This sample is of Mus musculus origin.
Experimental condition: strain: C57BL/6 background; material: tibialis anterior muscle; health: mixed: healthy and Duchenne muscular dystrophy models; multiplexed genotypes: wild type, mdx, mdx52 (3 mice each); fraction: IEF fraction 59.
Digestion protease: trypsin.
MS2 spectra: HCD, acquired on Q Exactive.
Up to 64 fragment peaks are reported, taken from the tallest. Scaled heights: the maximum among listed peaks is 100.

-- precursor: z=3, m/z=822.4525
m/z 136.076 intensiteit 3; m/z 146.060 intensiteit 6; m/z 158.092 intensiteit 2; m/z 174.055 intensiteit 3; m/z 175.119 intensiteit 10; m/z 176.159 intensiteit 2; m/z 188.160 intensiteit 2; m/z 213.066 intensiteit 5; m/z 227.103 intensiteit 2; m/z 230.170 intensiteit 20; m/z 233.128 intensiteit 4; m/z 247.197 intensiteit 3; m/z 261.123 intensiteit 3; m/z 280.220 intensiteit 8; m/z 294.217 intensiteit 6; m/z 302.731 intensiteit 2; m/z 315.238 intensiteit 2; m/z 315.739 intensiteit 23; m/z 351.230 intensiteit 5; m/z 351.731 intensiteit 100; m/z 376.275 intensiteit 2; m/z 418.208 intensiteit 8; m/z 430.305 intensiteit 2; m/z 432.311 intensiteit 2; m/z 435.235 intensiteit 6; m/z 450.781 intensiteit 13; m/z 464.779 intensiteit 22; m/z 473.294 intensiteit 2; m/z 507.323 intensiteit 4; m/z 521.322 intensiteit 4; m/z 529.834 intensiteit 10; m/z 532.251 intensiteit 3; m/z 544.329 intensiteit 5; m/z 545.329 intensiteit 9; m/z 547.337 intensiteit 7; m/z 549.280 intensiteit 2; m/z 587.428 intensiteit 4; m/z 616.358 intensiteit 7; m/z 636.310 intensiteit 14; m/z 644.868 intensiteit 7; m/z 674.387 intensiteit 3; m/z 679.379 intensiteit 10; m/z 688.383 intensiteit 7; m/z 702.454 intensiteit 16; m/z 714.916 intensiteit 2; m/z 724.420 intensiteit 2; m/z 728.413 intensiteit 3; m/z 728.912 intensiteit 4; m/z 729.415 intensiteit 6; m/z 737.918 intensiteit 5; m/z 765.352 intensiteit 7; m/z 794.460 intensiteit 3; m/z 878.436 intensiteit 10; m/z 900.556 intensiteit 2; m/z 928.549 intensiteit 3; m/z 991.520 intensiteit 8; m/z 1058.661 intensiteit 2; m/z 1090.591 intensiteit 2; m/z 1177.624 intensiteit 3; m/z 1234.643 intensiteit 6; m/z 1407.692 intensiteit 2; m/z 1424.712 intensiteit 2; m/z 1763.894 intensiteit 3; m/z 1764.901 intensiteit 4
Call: [+229.1629]-K[+229.1629]DPELW[+3.9949]GSVLLESNPYR (probable)
Molecular formula: C106[13C]8H179N25[15N]2O33 | Precursor mass error: -0.4 ppm | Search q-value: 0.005 | Neutral mass: 2464.336 Da | Stretches of unproven order: P3-E4, P15-Y16
Annotation:
- y1+, 175.119
- y3+, 435.235
- y4+, 549.280
- y5+, 636.310
- y6+, 765.352
- y7+, 878.436
- y8+, 991.520
- y9+, 1090.591
- y10+, 1177.624
- y11+, 1234.643
- y12+, 1424.712
- y15+, 1763.894
- b1+, 587.428
- b1++, 294.217
- b2+, 702.454
- b2++, 351.731
- b4+, 928.549
- b4++, 464.779
- b5++, 521.322
- b6++, 616.358
- b7++, 644.868
- b8++, 688.383
- b9++, 737.918
- b10++, 794.460
- y1-NH3+, 158.092
- y3-NH3+, 418.208
- y4-NH3+, 532.251
- y12-NH3+, 1407.692
- b8-H2O++, 679.379
- b9-H2O++, 728.912
- a4+, 900.556
- internal PE, 227.103
- internal PY-CO, 233.128
- internal PY, 261.123
- Imm-Y, 136.076
- cleaved tag, 230.170
- b9-H2O++ iso1, 729.415
- y15+ iso1, 1764.901